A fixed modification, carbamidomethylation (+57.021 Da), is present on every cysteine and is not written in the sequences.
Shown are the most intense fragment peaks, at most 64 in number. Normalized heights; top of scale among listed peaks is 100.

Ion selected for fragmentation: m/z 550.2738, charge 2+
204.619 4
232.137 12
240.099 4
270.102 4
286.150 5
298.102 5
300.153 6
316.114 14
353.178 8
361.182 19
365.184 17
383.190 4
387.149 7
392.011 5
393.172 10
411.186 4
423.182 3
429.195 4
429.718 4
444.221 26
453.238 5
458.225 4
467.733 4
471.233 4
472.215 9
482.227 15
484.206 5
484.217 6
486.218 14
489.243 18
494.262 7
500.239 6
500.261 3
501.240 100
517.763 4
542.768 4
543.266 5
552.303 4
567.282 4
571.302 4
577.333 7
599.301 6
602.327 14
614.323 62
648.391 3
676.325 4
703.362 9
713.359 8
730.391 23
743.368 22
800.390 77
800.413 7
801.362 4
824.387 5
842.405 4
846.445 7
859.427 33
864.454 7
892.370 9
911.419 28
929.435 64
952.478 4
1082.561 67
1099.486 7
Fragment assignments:
232.137 → y2
298.102 → internal EGE-H2O
300.153 → b3
316.114 → internal EGE
383.190 → internal LGPD
429.195 → internal EGEL
444.221 → y4
458.225 → a5
484.217 → y5-NH3
486.218 → b5
501.240 → y5
599.301 → b6
614.323 → y6
743.368 → y7
800.390 → y8
911.419 → y9-H2O
929.435 → y9
Proposed sequence: AVEGELGPDGR
Reliability: almost certain
Other candidates: nothing close
Molecular formula: C45H74N14O18
Monoisotopic mass: 1098.5306 Da
Mass error: +2.3 ppm
Matched intensity: 52%
Measured neutral mass: 1098.533 Da
Order taken from the database: A1-V2, P8-D9, G10-R11

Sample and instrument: The analysed material came from Caulobacter vibrioides NA1000. Sample conditions: strain: NA1000; material: whole cells. Cleavage enzyme: trypsin. Instrument | timsTOF Pro.